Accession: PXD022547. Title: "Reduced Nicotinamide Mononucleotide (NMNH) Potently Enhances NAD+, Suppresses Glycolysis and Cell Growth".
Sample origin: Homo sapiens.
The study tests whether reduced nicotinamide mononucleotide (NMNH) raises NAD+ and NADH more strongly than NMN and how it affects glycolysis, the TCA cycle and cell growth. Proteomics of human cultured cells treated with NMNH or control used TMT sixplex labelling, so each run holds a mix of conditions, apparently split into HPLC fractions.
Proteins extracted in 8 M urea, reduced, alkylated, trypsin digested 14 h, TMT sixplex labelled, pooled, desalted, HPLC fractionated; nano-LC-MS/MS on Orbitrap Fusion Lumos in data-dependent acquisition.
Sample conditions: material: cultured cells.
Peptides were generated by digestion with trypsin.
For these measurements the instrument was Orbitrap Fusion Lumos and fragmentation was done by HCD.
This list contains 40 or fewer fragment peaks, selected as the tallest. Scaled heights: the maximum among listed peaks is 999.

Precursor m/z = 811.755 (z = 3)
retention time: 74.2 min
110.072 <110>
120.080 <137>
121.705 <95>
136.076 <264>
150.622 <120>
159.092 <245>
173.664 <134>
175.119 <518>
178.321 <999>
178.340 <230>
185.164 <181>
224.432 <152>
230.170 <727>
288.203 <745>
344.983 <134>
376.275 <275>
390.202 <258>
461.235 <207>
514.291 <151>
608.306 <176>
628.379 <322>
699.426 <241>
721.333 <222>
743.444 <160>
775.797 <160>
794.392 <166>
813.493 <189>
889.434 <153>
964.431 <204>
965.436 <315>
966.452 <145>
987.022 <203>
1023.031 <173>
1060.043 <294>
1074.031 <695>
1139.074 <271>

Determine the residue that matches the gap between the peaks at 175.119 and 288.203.
They sit 113.084 apart, and that matches leucine or isoleucine (L/I) (residue mass 113.084).

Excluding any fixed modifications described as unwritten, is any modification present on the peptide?
Yes, it has a TMT 6/10/11-plex tag on the N-terminus and carbamidomethylation on C1.

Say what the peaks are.
- 288.203: y(2)
- 230.170: tag ion
- 175.119: y(1)
- 965.436: b(6)
- 390.202: b(1)
- 159.092: imm. W
- 461.235: b(2)
- 987.022: y(17)^2
- 813.493: y(7)
- 608.306: b(3)
- 794.392: b(4)
- 514.291: y(4)
- 120.080: imm. F

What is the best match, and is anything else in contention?
[TMT6plex]-C[Carbamidomethyl]AFWGNVEVGRDVTVPELR
Match confidence: firm

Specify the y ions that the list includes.
y1, y2, y4, y7 and y17.

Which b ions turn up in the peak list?
b1, b2, b3, b4 and b6.